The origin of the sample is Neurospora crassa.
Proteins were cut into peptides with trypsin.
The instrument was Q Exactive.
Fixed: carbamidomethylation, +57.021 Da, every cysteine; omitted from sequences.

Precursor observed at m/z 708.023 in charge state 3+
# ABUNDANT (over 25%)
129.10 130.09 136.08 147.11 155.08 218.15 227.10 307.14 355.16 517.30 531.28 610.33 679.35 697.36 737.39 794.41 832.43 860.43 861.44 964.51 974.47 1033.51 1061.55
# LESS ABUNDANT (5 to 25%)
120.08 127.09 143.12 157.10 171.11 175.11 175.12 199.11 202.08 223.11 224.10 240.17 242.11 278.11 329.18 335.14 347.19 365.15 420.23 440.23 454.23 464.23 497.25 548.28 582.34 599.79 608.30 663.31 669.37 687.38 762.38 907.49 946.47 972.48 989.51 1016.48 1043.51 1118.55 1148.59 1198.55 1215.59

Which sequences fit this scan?
RGPEGLSYNSPGLGGYGLEAK
ID confidence: 0.99
Alternatives: nothing close

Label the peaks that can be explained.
[(147.11, "y1"), (218.15, "y2"), (347.19, "y3"), (517.30, "y5"), (737.39, "y7"), (794.41, "y8"), (907.49, "y9"), (964.51, "y10"), (531.28, "y11 2+"), (1148.59, "y12"), (440.23, "b4"), (497.25, "b5"), (610.33, "b6"), (697.36, "b7"), (860.43, "b8"), (974.47, "b9"), (1215.59, "b12"), (129.10, "y1-H2O"), (130.09, "y1-NH3"), (329.18, "y3-H2O"), (679.35, "b7-H2O"), (1198.55, "b12-NH3"), (582.34, "a6"), (669.37, "a7"), (832.43, "a8"), (127.09, "GP-CO internal"), (143.12, "GL-CO internal"), (155.08, "GP internal"), (171.11, "GL internal"), (199.11, "PE-CO internal"), (202.08, "NS internal"), (224.10, "SPG-H2O internal"), (227.10, "PE internal"), (242.11, "SPG internal"), (278.11, "YN internal"), (335.14, "GGYG internal"), (365.15, "SYN internal"), (136.08, "imm Y")]

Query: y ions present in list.
y1, y2, y3, y5, y7, y8, y9, y10, y11 and y12.

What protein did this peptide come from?
ABC transporter (NCU04097, Q1K6V7), residues 265 to 285.